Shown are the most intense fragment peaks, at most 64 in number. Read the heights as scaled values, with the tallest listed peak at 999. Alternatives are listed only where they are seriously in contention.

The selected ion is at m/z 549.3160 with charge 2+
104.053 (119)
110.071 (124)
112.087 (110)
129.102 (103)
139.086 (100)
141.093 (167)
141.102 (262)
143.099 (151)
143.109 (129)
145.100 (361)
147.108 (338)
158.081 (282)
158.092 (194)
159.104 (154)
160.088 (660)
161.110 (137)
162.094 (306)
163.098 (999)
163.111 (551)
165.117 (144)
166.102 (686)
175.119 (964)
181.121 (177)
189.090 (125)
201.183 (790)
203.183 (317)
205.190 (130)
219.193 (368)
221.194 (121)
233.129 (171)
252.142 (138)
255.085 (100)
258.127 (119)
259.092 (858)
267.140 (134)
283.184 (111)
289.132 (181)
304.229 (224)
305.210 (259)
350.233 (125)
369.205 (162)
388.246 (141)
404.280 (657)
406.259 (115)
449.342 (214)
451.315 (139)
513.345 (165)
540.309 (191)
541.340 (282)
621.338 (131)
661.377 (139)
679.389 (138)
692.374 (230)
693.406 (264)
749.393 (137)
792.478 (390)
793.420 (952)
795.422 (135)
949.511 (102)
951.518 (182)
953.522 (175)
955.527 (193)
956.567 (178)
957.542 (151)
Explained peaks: y1 +R 175.119, y5 621.338, y6 +A 692.374, b1 +(+304.21)-T 406.259, b4 +ATT 679.389, b5 +L 792.478, y1-NH3 158.092, y2-NH3 289.132, b4-H2O 661.377, parent-H2O++ 540.309, immonium M 104.053, immonium R-NH3 112.087, intact tag 305.210
Putative peptide: (+304.21)-TATTLMR
Probability correct: 0.99
Modifications: an iTRAQ 8-plex tag on the N-terminus | Formula: C39[13C]7H84N13[15N]O14S | Error: -3.9 ppm | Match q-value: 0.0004 | Source protein: Light-independent protochlorophyllide reductase subunit N (chlN, B0JVB3) | Organism: Microcystis aeruginosa | Observed mass: 1096.617 Da | Residues whose order the peaks leave open: none

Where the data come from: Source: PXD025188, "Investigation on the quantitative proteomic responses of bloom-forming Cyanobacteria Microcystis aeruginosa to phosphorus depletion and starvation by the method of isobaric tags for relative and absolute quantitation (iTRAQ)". In terms of species, the sample is from Microcystis aeruginosa. Experimental condition: strain: FACHB-905; material: cells; medium: BG-11 with varied phosphorus; time: 7 days; mixed conditions: phosphorus 5.4 mg/L (2 replicates), 0.054 mg/L (3 replicates), 0 mg/L (3 replicates); fraction: SCX fraction 5. For digestion, trypsin was used. The peptide ions were fragmented by HCD; the mass spectrometer was Q Exactive HF.